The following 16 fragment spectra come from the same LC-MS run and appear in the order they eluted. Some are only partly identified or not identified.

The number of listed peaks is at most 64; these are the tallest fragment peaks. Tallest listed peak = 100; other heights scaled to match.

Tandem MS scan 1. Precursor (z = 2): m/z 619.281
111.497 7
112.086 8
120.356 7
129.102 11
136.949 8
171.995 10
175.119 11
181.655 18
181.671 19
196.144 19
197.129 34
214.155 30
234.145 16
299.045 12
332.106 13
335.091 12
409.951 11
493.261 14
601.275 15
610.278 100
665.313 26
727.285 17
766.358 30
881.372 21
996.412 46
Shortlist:
1. QIDDTGDATSSK [confident]
Share of listed intensity explained: 59%
Identified fragments: {"234.145": "y2", "493.261": "y5", "665.313": "y7", "766.358": "y8", "996.412": "y10", "129.102": "y1-H2O", "727.285": "b7-H2O", "214.155": "a2", "610.278": "prec-H2O^2", "332.106": "int. DDT"}

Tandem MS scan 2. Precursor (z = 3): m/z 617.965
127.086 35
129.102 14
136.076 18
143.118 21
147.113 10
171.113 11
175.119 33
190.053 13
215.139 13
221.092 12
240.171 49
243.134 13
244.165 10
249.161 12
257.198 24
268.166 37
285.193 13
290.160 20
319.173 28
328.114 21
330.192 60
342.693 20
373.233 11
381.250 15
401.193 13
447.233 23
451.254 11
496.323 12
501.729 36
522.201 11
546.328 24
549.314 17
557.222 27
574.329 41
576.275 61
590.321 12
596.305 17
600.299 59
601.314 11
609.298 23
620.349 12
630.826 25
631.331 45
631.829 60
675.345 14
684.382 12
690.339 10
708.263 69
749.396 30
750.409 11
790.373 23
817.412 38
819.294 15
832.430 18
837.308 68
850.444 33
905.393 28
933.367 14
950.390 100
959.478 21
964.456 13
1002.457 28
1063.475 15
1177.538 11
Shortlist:
1. AVAVHAAETPDDVEQGSR [confident]
Share of listed intensity explained: 28%
Identified fragments: {"175.119": "y1", "319.173": "y3", "447.233": "y4", "576.275": "y5", "675.345": "y6", "790.373": "y7", "905.393": "y8", "1002.457": "y9", "501.729": "y9^2", "171.113": "b2", "549.314": "b6", "620.349": "b7", "749.396": "b8", "850.444": "b9", "1177.538": "b12", "832.430": "b9-H2O", "143.118": "a2", "328.114": "int. PDD"}

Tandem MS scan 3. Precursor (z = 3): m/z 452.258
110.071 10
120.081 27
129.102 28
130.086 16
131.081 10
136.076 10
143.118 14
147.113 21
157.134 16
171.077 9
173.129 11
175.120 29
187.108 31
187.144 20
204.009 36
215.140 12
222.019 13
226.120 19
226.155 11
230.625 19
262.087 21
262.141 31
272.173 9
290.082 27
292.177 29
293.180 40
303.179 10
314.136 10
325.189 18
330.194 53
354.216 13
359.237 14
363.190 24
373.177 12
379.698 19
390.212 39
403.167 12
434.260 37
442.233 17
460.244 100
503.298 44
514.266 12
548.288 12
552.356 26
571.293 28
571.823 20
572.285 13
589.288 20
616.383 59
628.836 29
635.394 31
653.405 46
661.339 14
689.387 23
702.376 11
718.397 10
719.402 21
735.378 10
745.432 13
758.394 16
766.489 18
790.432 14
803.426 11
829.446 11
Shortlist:
1. KPQVVTIEPTDK [confident]
Share of listed intensity explained: 33%
Identified fragments: {"147.113": "y1", "262.141": "y2", "363.190": "y3", "460.244": "y4", "230.625": "y4^2", "589.288": "y5", "702.376": "y6", "803.426": "y7", "226.155": "b2", "354.216": "b3", "552.356": "b5", "653.405": "b6", "766.489": "b7", "129.102": "y1-H2O", "130.086": "y1-NH3", "442.233": "y4-H2O", "635.394": "b6-H2O", "314.136": "int. PTD", "325.189": "int. PQV"}
Further peaks fit a co-eluting peptide: C(cam)ELLSGAR [z=2] - y1 175.120, b2 290.082, y3 303.179, y4 390.212, b3 403.167, y5 503.298, y6 616.383, y7 745.432

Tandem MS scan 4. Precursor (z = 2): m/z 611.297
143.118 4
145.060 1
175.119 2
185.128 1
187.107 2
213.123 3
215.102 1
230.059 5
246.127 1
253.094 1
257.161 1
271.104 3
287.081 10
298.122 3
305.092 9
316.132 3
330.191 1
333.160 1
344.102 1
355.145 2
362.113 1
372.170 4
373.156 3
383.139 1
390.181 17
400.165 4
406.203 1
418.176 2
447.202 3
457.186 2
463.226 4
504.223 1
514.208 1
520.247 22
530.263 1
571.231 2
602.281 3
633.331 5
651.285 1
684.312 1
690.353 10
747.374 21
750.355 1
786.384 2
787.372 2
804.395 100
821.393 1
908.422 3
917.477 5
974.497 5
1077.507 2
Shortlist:
1. DVVSAVQC(cam)TSR [probable]
Share of listed intensity explained: 4%
Identified fragments: {"175.119": "y1", "651.285": "y5", "750.355": "y6", "821.393": "y7", "908.422": "y8", "215.102": "b2", "187.107": "a2"}

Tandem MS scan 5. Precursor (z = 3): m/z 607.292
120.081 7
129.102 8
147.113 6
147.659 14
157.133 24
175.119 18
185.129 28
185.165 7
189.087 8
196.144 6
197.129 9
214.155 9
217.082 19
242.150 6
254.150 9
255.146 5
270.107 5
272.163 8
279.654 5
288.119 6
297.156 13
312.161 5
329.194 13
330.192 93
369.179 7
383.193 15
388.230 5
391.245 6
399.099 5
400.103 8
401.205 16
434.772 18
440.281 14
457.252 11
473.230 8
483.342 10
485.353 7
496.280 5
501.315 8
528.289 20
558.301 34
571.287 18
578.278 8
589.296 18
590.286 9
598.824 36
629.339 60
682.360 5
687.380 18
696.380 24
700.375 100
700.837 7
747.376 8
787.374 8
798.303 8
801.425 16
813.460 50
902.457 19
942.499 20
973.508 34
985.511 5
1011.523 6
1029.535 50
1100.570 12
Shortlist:
1. (ac)-SAPAQPAPGVDGGDPSQAR [probable]
Share of listed intensity explained: 7%
Identified fragments: {"175.119": "y1", "558.301": "y5", "279.654": "y5^2", "787.374": "y8", "578.278": "y12^2", "369.179": "b4"}
Further peaks fit a co-eluting peptide: LASELATAQGPR [z=2] - b2 185.129, b3 272.163, y3 329.194, b4 401.205, y4 457.252, y5 528.289, y6 629.339, y7 700.375, y8 813.460, y9 942.499, y10 1029.535, y11 1100.570

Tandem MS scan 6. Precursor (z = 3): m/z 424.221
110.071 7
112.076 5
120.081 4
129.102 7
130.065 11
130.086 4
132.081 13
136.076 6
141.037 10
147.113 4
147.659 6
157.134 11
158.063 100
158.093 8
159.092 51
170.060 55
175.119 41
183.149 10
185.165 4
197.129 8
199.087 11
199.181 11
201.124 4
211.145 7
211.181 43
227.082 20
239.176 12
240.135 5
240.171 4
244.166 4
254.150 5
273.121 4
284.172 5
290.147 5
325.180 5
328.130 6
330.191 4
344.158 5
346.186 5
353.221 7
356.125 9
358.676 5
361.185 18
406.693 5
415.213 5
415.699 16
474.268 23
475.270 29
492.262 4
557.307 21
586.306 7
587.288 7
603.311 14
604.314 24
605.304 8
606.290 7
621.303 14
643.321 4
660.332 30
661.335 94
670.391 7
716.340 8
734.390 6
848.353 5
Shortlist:
1. LPLVTC(cam)STDHK [probable]
Share of listed intensity explained: 5%
Identified fragments: {"147.113": "y1", "284.172": "y2", "848.353": "y7", "211.145": "b2", "129.102": "y1-H2O", "130.086": "y1-NH3", "183.149": "a2", "110.071": "immonium H"}

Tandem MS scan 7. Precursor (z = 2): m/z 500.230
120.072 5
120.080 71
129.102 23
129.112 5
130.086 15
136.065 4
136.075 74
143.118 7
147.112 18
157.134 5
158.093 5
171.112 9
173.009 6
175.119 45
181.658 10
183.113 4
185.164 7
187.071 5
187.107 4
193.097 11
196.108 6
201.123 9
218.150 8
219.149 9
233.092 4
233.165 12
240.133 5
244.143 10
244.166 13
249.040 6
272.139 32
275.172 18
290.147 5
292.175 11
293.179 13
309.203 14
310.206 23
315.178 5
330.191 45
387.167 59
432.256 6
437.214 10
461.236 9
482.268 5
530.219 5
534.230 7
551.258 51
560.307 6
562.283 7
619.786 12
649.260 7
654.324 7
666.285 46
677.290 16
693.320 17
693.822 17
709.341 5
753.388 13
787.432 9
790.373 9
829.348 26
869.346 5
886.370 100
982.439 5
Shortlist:
1. LGYDNFDR [confident]
Share of listed intensity explained: 49%
Identified fragments: {"175.119": "y1", "290.147": "y2", "437.214": "y3", "551.258": "y4", "666.285": "y5", "829.348": "y6", "886.370": "y7", "171.112": "b2", "158.093": "y1-NH3", "272.139": "y2-H2O", "534.230": "y4-NH3", "649.260": "y5-NH3", "869.346": "y7-NH3", "143.118": "a2", "120.080": "immonium F", "129.112": "immonium R", "136.075": "immonium Y"}
Further peaks fit a co-eluting peptide: IFEREDFTGEGAK [z=3] - y1 147.112, y2 218.150, y3 275.172, y5 461.236, y6 562.283, b6 790.373

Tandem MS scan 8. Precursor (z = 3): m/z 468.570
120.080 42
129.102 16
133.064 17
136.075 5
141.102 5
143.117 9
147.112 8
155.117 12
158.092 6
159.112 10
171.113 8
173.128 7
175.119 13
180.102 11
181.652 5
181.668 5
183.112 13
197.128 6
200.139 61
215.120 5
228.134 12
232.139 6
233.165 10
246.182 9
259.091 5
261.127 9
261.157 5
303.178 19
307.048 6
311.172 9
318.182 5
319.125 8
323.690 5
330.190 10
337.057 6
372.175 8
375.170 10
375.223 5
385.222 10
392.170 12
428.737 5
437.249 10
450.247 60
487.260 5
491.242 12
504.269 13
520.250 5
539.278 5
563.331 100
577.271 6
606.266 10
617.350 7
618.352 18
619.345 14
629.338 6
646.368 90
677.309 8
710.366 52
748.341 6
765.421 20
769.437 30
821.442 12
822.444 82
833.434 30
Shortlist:
1. GVTVEAVAADVGC(cam)R [probable]
Share of listed intensity explained: 8%
Identified fragments: {"175.119": "y1", "392.170": "y3", "491.242": "y4", "606.266": "y5", "677.309": "y6", "748.341": "y7", "158.092": "y1-NH3", "539.278": "b6-H2O", "129.102": "a2"}
Further peaks fit a co-eluting peptide: NLM(ox)LFAGR [z=2] - b2 228.134, y2 232.139, y3 303.178, b3 375.170, y4 450.247, y5 563.331, y6 710.366

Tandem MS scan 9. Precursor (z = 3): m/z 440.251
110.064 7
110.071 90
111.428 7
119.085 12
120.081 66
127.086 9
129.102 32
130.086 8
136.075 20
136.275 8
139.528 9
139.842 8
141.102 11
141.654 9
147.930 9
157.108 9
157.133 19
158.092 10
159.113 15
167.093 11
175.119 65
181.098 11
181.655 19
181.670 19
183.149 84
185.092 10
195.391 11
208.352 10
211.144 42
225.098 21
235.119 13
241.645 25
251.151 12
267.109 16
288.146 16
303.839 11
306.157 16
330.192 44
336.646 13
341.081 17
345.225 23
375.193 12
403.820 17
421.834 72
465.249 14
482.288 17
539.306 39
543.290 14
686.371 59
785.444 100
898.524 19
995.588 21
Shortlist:
1. VSHPIVFGHAVR [confident]
Share of listed intensity explained: 60%
Identified fragments: {"175.119": "y1", "345.225": "y3", "482.288": "y4", "241.645": "y4^2", "539.306": "y5", "686.371": "y6", "785.444": "y7", "898.524": "y8", "995.588": "y9", "157.108": "y1-H2O", "158.092": "y1-NH3", "465.249": "y4-NH3", "306.157": "b3-H2O", "159.113": "a2", "183.149": "int. PI-CO", "211.144": "int. PI", "225.098": "int. SH", "235.119": "int. HP", "110.071": "immonium H", "120.081": "immonium F"}

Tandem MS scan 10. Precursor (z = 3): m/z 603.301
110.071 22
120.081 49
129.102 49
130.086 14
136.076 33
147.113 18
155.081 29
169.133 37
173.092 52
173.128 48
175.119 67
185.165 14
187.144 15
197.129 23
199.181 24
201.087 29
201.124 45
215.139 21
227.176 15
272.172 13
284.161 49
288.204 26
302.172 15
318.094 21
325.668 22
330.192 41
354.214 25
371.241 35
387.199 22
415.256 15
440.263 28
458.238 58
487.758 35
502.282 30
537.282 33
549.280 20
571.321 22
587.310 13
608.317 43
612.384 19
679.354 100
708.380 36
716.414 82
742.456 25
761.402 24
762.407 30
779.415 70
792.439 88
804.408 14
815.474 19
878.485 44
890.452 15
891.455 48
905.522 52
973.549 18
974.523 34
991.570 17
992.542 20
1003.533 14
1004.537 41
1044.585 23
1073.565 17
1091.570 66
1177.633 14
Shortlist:
1. AESDDLDALVAHLPADR [confident]
Share of listed intensity explained: 23%
Identified fragments: {"175.119": "y1", "458.238": "y4", "571.321": "y5", "708.380": "y6", "779.415": "y7", "878.485": "y8", "991.570": "y9", "1177.633": "y11", "804.408": "y15^2", "201.087": "b2", "761.402": "y7-H2O", "173.092": "a2", "318.094": "int. SDD", "110.071": "immonium H"}
Further peaks fit a co-eluting peptide: PVSQHTIAGTVLTMPVR [z=3] - b2 197.129, b3 284.161, y3 371.241, y4 502.282, b5 549.280, y6 716.414, y9 973.549, y10 1044.585

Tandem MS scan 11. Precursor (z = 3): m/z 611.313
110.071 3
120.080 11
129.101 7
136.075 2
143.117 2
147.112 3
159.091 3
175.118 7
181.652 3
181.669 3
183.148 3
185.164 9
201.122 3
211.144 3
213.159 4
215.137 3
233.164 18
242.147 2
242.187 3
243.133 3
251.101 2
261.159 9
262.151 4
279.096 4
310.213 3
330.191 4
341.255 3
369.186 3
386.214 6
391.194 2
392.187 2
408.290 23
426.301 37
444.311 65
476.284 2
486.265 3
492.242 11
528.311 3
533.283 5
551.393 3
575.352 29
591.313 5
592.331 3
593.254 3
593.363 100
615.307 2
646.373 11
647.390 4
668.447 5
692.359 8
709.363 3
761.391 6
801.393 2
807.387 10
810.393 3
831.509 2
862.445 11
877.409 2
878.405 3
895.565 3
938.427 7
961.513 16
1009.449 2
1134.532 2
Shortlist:
1. VLLEGWEKFDEPVDR [probable]
Share of listed intensity explained: 10%
Identified fragments: {"175.118": "y1", "486.265": "y4", "615.307": "y5", "877.409": "y7", "1134.532": "y9", "810.393": "y13^2", "213.159": "b2", "801.393": "y13-H2O^2", "185.164": "a2", "120.080": "immonium F", "159.091": "immonium W", "878.405": "y7 isotope"}
Further peaks fit a co-eluting peptide: LKVPLVSSAMDTVTESR [z=3] - b2 242.187, y2 262.151, b3 341.255, y3 391.194, y4 492.242, b5 551.393, y6 692.359, y7 807.387, y8 938.427

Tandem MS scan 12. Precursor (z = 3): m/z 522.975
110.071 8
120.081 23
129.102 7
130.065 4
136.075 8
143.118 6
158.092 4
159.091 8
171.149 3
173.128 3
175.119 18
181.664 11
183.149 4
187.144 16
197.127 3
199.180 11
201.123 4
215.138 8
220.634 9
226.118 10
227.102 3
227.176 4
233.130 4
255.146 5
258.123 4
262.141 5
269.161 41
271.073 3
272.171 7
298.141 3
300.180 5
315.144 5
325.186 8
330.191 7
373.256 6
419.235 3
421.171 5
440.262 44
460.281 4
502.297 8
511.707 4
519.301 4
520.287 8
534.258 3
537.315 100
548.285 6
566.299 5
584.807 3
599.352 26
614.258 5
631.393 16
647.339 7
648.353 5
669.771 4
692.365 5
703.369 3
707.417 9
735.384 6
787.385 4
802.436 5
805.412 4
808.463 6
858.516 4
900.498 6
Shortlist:
1. TLPQVLINVEVVDK [possible]
2. PPAPRRQNLPPAPR [unlikely]
The evidence is split between these peptides.
Identified fragments for the leading candidate: {"262.141": "y2", "460.281": "y4", "802.436": "y7", "215.138": "b2", "129.102": "y1-H2O", "197.127": "b2-H2O", "187.144": "a2"}

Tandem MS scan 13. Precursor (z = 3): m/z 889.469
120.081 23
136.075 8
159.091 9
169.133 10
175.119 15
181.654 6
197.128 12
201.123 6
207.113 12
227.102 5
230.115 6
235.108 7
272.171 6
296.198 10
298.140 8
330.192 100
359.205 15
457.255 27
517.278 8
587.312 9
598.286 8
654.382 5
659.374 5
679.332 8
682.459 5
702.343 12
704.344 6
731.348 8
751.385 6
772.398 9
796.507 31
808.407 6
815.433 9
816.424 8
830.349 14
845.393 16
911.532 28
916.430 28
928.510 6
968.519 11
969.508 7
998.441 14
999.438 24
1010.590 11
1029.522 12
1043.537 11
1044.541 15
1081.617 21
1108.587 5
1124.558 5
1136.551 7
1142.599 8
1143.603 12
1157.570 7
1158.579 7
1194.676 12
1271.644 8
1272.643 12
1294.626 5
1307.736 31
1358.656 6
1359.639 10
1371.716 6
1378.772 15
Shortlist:
1. IAVSYHTPVILLSDGAIANGSEPWR [probable]
Share of listed intensity explained: 22%
Identified fragments: {"175.119": "y1", "731.348": "y6", "845.393": "y7", "916.430": "y8", "1029.522": "y9", "1157.570": "y11", "1359.639": "y13", "772.398": "b7", "968.519": "b9", "1081.617": "b10", "1194.676": "b11", "654.382": "b12^2", "136.075": "immonium Y", "159.091": "immonium W", "1158.579": "y11 isotope"}
Further peaks fit a co-eluting peptide: YAASHDGQPAPVVVEVDLLDLDSPR [z=3] - b2 235.108, y2 272.171, y3 359.205, y5 587.312, y6 702.343, y8 928.510, y9 1043.537, y10 1142.599, y11 1271.644

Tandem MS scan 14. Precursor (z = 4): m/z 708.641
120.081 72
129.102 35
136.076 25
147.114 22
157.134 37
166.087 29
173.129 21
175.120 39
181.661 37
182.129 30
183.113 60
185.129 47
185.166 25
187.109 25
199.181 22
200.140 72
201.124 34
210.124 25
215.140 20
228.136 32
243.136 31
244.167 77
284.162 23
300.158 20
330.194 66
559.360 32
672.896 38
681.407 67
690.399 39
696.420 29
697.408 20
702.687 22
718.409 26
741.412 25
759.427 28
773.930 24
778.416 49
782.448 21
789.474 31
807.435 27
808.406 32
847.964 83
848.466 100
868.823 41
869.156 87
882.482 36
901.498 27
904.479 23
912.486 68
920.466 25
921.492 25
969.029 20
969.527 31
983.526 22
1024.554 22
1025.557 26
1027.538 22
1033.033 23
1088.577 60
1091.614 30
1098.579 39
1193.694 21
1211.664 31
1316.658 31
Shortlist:
1. QVPSVVALNKDELQVLDTWHTLGLR [probable]
Share of listed intensity explained: 24%
Identified fragments: {"175.120": "y1", "559.360": "y5", "696.420": "y6", "882.482": "y7", "1098.579": "y9", "1211.664": "y10", "741.412": "y19^3", "868.823": "y23^3", "228.136": "b2", "681.407": "b7", "210.124": "b2-H2O", "200.140": "a2", "869.156": "y23^3 isotope"}

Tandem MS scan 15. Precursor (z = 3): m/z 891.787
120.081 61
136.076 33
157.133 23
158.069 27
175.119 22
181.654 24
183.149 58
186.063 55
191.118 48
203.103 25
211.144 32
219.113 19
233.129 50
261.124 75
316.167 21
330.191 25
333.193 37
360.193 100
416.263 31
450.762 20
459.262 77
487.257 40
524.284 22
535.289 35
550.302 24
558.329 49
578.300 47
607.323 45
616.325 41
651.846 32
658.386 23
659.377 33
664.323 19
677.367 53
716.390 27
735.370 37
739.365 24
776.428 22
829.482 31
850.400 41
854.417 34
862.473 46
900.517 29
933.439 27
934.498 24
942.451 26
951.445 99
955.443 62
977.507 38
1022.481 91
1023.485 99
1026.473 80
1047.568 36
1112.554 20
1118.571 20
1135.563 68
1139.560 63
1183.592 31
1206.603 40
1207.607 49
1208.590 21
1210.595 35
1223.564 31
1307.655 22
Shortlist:
1. AFPYVVVTGIAM(ox)TTALATDAETTWK [confident]
Share of listed intensity explained: 49%
Identified fragments: {"333.193": "y2", "535.289": "y4", "664.323": "y5", "735.370": "y6", "850.400": "y7", "951.445": "y8", "1022.481": "y9", "1135.563": "y10", "1206.603": "y11", "1307.655": "y12", "219.113": "b2", "316.167": "b3", "578.300": "b5", "677.367": "b6", "776.428": "b7", "934.498": "b9", "933.439": "y8-H2O", "191.118": "a2", "550.302": "a5", "360.193": "int. PYV", "459.262": "int. PYVV", "558.329": "int. PYVVV", "659.377": "int. PYVVVT", "120.081": "immonium F", "136.076": "immonium Y", "1023.485": "y9 isotope", "1207.607": "y11 isotope"}

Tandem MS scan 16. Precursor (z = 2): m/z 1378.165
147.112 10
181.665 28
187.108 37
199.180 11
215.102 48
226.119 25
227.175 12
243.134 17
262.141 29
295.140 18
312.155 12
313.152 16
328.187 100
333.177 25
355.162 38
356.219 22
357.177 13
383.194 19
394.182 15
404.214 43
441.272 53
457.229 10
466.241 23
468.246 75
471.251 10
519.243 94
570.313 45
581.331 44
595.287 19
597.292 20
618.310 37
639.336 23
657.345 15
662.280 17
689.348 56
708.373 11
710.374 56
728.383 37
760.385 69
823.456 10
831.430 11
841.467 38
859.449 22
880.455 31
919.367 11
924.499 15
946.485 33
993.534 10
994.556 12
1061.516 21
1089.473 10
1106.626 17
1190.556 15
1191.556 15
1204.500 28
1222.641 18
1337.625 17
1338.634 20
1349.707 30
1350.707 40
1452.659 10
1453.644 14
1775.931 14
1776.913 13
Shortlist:
1. DVILESAITTIM(ox)DFEDSVAAVDAADK [confident]
Share of listed intensity explained: 62%
Identified fragments: {"147.112": "y1", "262.141": "y2", "333.177": "y3", "404.214": "y4", "519.243": "y5", "618.310": "y6", "689.348": "y7", "760.385": "y8", "859.449": "y9", "946.485": "y10", "1061.516": "y11", "1190.556": "y12", "1337.625": "y13", "1452.659": "y14", "215.102": "b2", "328.187": "b3", "441.272": "b4", "570.313": "b5", "657.345": "b6", "728.383": "b7", "841.467": "b8", "639.336": "b6-H2O", "710.374": "b7-H2O", "823.456": "b8-H2O", "924.499": "b9-H2O", "187.108": "a2", "199.180": "int. IL-CO", "227.175": "int. IL", "243.134": "int. LE", "356.219": "int. ILE", "357.177": "int. AAVD", "1191.556": "y12 isotope", "1338.634": "y13 isotope"}

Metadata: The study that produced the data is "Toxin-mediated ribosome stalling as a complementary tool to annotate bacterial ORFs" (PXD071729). Organism: Mycobacterium tuberculosis H37Rv. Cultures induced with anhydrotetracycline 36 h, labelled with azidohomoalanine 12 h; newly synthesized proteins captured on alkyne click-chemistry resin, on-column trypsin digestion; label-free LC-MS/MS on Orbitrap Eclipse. The peptides come from proteins digested with trypsin. Data acquired on Orbitrap Eclipse.